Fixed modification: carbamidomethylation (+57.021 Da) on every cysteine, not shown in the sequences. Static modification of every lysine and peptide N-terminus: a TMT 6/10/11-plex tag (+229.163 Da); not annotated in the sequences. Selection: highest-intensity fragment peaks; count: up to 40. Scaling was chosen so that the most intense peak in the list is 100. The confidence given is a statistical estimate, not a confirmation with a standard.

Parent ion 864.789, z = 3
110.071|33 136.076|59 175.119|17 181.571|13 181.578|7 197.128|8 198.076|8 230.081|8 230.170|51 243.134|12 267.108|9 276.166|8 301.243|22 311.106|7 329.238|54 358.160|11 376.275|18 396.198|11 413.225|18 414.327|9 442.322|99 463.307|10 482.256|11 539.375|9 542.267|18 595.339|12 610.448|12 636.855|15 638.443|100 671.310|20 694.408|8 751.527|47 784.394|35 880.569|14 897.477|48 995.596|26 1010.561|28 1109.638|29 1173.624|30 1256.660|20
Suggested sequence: VIPVLEDNYM[+15.9949]YLIIEEHTR
Est. probability: 99%
Molecular formula: C115[13C]4H187N26[15N]O35S
Theoretical neutral mass: 2591.3508 Da
Bonds covered: 17 of 18
Identified fragments: {"H immonium": 110.071, "Y immonium": 136.076, "y(1)+": 175.119, "internal PV": 197.128, "tag ion": 230.170, "internal LE": 243.134, "internal EH": 267.108, "y(2)+": 276.166, "a(1)+": 301.243, "internal YM[+15.9949]": 311.106, "b(1)+": 329.238, "internal LED": 358.160, "y(3)-NH3+": 396.198, "y(3)+": 413.225, "a(2)+": 414.327, "b(2)+": 442.322, "b(3)+": 539.375, "y(4)+": 542.267, "a(4)+": 610.448, "b(4)+": 638.443, "y(5)+": 671.310, "b(5)+": 751.527, "y(6)+": 784.394, "b(6)+": 880.569, "y(7)+": 897.477, "b(7)+": 995.596, "y(8)+": 1010.561, "b(8)+": 1109.638, "y(9)+": 1173.624, "y(10)-CH4SO+": 1256.660}

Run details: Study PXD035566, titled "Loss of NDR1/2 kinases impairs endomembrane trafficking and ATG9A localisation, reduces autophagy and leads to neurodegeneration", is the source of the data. Species of origin: Mus musculus. Conditions of this sample: strain: C57BL/6J background; material: hippocampus; time: postnatal day 20; extract: total proteome (phospho-enrichment flow-through), high-pH reversed-phase fraction; tmt mix: 5 control and 5 Ndr1/2 double knockout hippocampi; fraction: high-pH fraction 4. Cleaved with trypsin. The spectra come from Orbitrap Eclipse, and fragmentation was by HCD.